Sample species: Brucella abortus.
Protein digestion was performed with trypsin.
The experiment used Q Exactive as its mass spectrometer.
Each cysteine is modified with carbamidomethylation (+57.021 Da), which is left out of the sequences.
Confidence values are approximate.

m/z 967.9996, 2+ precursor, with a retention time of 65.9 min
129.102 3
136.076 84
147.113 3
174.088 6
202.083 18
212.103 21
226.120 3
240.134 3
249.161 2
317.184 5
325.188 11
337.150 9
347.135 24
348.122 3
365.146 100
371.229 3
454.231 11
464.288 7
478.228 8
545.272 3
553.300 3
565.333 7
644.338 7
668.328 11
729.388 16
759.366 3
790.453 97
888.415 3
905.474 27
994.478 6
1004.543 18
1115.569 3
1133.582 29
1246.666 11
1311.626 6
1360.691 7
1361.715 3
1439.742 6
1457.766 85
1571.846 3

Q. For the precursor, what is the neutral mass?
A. 1933.985 Da, from (m/z − 1.00728) × 2.

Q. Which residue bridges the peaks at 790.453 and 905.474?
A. The gap is 115.021, which matches aspartate (D), residue mass 115.027.

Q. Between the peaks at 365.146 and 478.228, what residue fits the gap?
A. Delta = 113.082; match: leucine or isoleucine (L/I) (residue mass 113.084).

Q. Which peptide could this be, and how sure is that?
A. NSYLPNIEVDPQTFAVK
Assignment confidence: 99%

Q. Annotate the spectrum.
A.
ion	m/z
y1-H2O	129.102
Imm-Y	136.076
y1	147.113
a2	174.088
b2	202.083
internal PN	212.103
internal PQ	226.120
internal LPN	325.188
a3	337.150
b3-H2O	347.135
b3-NH3	348.122
b3	365.146
internal PNIE	454.231
y4	464.288
b4	478.228
internal PQTFA	545.272
internal PNIEV	553.300
y5	565.333
internal PQTFAV	644.338
internal PNIEVD	668.328
y13++	729.388
y7	790.453
y8	905.474
y9	1004.543
y10-H2O	1115.569
y10	1133.582
y11	1246.666
y12	1360.691
y13-H2O	1439.742
y13	1457.766